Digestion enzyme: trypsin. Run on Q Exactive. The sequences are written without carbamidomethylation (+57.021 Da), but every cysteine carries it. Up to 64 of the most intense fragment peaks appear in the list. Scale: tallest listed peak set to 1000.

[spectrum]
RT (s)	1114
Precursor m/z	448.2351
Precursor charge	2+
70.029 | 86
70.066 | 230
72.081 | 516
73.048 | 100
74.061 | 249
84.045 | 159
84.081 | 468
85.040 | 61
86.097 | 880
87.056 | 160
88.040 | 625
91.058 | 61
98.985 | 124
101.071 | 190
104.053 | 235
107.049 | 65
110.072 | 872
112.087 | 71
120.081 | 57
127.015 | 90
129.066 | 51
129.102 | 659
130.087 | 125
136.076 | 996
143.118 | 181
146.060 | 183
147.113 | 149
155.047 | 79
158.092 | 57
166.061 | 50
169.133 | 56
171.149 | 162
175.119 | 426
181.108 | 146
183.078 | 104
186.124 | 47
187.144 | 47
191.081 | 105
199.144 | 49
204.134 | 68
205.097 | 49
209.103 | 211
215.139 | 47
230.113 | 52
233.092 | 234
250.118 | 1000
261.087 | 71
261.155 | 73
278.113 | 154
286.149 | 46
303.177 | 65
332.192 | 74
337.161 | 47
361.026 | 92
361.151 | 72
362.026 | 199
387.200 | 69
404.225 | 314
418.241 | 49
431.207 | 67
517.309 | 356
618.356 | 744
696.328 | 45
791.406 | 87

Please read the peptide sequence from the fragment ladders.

Taking the precursor at m/z 448.2351 with its charge of 2+, we get a neutral mass of 894.456 Da.

From the C-terminus, the y series, with water plus one proton (19.018) as its origin:
y1 175.119: +156.101 = R
y2 303.177: +128.058 = Q
y3 404.225: +101.048 = T
y4 517.309: +113.084 = L/I
y5 618.356: +101.047 = T
From the last y ion to the whole peptide (MH+): 277.11 = a gap, perhaps N + Y

Sequence with mass gaps: <gap 277.11>TLTQR. L = Leu or Ile.

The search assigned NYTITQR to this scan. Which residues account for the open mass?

Gap 277.11 -> NY (277.106)
Its calculated mass is 894.456 Da, and the precursor gives 894.456.

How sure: 99%
Marked peaks:
  74.061 imm(T)
  84.045 imm(Q-NH3)
  86.097 imm(L/I)
  87.056 a1
  101.071 imm(Q)
  112.087 imm(R-NH3)
  136.076 imm(Y)
  158.092 y1-NH3
  175.119 y1
  187.144 TI-CO internal
  215.139 TI internal
  230.113 TQ internal
  250.118 a2
  261.087 b2-NH3
  278.113 b2
  286.149 y2-NH3
  303.177 y2
  361.151 b3-H2O
  387.200 y3-NH3
  404.225 y3
  517.309 y4
  618.356 y5